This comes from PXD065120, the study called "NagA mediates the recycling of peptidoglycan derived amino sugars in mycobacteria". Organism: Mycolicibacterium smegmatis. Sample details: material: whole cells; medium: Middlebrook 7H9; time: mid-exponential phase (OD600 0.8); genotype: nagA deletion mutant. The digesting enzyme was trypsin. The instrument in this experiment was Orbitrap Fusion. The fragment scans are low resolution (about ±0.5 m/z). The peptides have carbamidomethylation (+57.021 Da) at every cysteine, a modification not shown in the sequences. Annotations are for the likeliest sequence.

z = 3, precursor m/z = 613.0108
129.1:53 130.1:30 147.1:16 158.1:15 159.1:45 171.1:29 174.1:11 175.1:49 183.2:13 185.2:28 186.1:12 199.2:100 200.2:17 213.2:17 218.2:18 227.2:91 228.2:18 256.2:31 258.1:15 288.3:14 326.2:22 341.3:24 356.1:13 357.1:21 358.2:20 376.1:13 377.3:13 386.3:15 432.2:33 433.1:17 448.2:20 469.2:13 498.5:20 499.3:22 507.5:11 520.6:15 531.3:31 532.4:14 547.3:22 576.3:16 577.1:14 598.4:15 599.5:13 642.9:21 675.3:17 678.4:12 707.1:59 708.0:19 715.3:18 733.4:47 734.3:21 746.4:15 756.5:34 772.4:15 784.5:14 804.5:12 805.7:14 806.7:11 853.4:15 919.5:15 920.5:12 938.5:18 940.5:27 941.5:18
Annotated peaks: 147.1 is y1 +K, 218.2 is y2 +A, 376.1 is y4 +SA, 576.3 is y6 +AE, 675.3 is y7 +V, 746.4 is y8 +A, 940.5 is y10 +GH, 642.9 is y14 2+, 678.4 is y15 2+ +A, 707.1 is y16 2+ +G, 756.5 is y17 2+ +V, 227.2 is b2 +LL, 326.2 is b3 +V, 784.5 is b9, 129.1 is y1-H2O, 199.2 is a2, 941.5 is y10 iso1
Putative peptide: LLVVGASSGIGHAVAESAAK
Chance of being right: 0.99
Monoisotopic mass: 1836.0105 Da
Share of listed intensity explained: 37%
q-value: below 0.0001
Source protein: Clavaldehyde dehydrogenase (MSMEG_4742, A0R1G3)
Location: 13-32
Species: Mycolicibacterium smegmatis
Measured neutral mass: 1836.011 Da
Order taken from the database: S7-G9, G11-H12, A15-E16, S17-A18